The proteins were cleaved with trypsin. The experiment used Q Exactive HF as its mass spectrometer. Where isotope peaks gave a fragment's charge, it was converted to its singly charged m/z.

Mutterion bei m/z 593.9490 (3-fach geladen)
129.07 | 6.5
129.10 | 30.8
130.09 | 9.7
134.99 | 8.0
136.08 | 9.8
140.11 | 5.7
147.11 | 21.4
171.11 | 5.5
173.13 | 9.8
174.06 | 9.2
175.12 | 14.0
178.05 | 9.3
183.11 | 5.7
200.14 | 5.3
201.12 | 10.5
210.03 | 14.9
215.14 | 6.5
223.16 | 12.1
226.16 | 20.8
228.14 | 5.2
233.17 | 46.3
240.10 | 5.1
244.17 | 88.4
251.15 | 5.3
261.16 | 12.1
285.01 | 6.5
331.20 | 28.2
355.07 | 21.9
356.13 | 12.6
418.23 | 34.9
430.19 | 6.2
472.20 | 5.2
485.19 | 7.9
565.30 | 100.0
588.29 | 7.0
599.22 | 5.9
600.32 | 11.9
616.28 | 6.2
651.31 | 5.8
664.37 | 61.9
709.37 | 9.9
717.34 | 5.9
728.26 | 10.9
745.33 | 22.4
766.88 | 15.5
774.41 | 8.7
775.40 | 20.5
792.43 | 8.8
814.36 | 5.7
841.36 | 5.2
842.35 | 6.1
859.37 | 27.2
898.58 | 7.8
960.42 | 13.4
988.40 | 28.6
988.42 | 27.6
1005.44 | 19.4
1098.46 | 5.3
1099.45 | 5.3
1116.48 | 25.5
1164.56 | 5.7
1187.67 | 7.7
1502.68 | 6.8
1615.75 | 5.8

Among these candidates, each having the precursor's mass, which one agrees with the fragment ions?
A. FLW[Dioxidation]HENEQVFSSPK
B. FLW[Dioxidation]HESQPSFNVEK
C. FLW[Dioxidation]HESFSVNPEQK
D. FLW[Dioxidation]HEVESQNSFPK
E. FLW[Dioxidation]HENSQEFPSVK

A - FLW[Dioxidation]HENEQVFSSPK. b and y ions with a match: 16 for A, 7 for B, 6 for C, 7 for D and 8 for E.

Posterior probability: 90%
Peak identities: 147.11 [y1], 244.17 [y2], 331.20 [y3], 418.23 [y4], 565.30 [y5], 664.37 [y6], 792.43 [y7], 1164.56 [y10], 651.31 [y11^2+], 261.16 [b2], 616.28 [b4], 745.33 [b5], 859.37 [b6], 430.19 [b6^2+], 988.42 [b7], 1116.48 [b8], 129.10 [y1-H2O], 130.09 [y1-NH3], 226.16 [y2-H2O], 774.41 [y7-H2O], 775.40 [y7-NH3], 1615.75 [y13-NH3], 841.36 [b6-H2O], 842.35 [b6-NH3], 1098.46 [b8-H2O], 1099.45 [b8-NH3], 233.17 [a2], 588.29 [a4], 960.42 [a7], 200.14 [int(QV-CO)], 228.14 [int(QV)], 356.13 [int(W[Dioxidation]H)], 599.22 [int(W[Dioxidation]HEN)]